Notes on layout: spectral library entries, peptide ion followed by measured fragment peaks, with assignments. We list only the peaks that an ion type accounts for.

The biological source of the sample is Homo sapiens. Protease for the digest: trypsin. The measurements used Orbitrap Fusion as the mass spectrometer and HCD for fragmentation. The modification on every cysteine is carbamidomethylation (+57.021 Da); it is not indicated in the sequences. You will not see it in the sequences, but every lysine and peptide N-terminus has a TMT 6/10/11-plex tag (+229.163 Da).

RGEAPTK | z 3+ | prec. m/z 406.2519
187.071	52	int. GE
193.638	88	b1++
222.152	71	b2++
230.170	608	whole tag
286.670	876	b3++
287.691	262	y3++
322.190	209	b4++
370.714	171	b5++
376.275	734	y1
386.268	54	b1
400.243	73	parent-H2O+++
421.238	97	b6++
426.266	181	b2-NH3
459.311	67	y2-H2O
477.323	999	y2
555.307	831	b3-NH3
572.333	227	b3
574.374	701	y3
615.376	125	a4
626.344	423	b4-NH3
643.372	194	b4
645.409	151	y4
813.480	55	a6
824.458	53	b6-NH3
831.472	53	y6
832.475	56	y6 isotope
841.466	61	b6
Confidence: near certain, 99%

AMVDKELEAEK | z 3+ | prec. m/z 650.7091
230.170	999	whole tag
273.212	91	a1
301.206	209	b1
376.275	614	y1
432.246	65	b2
505.320	89	y2
531.312	50	b3
566.825	67	b6++
576.355	116	y3
646.341	203	b4
652.893	155	y7++
687.888	81	b8++
705.398	87	y4
818.479	75	y5
Confidence: near certain, 99%

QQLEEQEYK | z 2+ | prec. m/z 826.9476
136.075	45	imm(Y)
230.169	999	whole tag
240.098	30	int. EQ-H2O
258.108	34	int. EQ
330.232	204	a1
358.227	413	b1
376.275	324	y1
458.291	96	a2
486.286	426	b2
539.337	288	y2
571.376	84	a3
599.369	209	b3
668.379	134	y3
700.417	58	a4
728.413	256	b4
778.424	22	y4-H2O
796.438	173	y4
817.944	49	parent-H2O++
818.436	142	parent-NH3++
829.459	64	a5
857.456	227	b5
925.479	181	y5
957.519	61	a6
985.513	170	b6
1036.509	28	y6-H2O
1037.504	30	y6-NH3
1054.522	177	y6
1086.554	60	a7
1097.529	35	b7-NH3
1114.554	242	b7
1167.603	140	y7
1278.631	122	y8-NH3
Confidence: near certain, 99%

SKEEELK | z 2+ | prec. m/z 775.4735
230.170	999	whole tag
317.201	72	b1
376.277	306	y1
489.358	143	y2
618.393	85	y3
766.475	122	parent-H2O++
803.508	101	b3
876.498	76	y5
932.542	89	b4
1061.601	159	b5
1174.661	104	b6
Confidence: near certain, 98%